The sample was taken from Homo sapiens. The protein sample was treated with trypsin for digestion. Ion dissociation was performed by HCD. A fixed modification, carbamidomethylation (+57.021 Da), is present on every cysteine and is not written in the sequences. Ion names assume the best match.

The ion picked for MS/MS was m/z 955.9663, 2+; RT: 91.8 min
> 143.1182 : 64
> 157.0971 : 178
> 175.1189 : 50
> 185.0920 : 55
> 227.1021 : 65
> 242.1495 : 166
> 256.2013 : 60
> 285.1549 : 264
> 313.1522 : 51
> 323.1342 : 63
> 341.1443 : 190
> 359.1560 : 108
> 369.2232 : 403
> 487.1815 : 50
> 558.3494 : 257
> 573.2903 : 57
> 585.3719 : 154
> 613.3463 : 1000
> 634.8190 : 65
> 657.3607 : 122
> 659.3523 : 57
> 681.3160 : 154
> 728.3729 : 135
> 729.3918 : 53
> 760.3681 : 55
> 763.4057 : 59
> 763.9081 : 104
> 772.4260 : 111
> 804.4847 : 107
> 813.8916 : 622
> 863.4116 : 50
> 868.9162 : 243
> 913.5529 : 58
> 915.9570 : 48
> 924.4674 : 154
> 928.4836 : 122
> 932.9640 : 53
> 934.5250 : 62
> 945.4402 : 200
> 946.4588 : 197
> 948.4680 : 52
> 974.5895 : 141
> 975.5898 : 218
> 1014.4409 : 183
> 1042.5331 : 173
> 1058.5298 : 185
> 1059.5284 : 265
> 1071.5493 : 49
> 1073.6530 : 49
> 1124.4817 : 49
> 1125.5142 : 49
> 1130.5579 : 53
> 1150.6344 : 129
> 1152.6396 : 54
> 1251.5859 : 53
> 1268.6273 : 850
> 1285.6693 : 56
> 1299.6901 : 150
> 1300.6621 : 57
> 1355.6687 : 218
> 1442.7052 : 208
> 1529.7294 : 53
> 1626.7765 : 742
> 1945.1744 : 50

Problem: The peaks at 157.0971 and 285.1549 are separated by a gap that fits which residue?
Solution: Gap: 128.0578 | Match: glutamine (Q) | Residue mass: 128.0586

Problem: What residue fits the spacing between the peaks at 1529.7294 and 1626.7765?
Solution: Observed difference: 97.0471. Matching residue: proline (P). Residue mass: 97.0528.

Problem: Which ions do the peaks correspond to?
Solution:
157.0971,b1+
175.1189,y1+
185.0920,PS internal
227.1021,PE internal
285.1549,b2+
313.1522,QPS internal
323.1342,PEN-H2O internal
341.1443,PEN internal
359.1560,PSSS internal
369.2232,y3+
613.3463,y5+
634.8190,y11++
728.3729,y6+
813.8916,y15++
868.9162,y16-H2O++
928.4836,y8+
1042.5331,y9+
1268.6273,y11+
1355.6687,y12+
1529.7294,y14+
1626.7765,y15+

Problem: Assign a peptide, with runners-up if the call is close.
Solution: [+43.0058]-LQPSSSPENSLDPFPPR - secure